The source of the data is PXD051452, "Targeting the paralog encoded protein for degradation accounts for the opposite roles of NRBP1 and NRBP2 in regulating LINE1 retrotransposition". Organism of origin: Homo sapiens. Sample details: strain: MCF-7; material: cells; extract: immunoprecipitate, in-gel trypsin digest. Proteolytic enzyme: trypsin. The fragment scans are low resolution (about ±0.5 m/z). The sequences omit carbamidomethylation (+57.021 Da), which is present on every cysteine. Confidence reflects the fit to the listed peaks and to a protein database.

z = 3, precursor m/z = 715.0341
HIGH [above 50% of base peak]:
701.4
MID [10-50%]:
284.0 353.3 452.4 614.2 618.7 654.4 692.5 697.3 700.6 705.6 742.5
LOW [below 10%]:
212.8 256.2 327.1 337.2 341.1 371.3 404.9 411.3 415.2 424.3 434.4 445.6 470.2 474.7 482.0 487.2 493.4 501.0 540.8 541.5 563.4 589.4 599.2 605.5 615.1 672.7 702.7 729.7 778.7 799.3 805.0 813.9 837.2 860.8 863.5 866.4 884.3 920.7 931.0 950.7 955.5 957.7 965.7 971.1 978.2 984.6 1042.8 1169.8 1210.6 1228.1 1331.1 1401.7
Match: no confident match
Precursor neutral mass: 2142.080 Da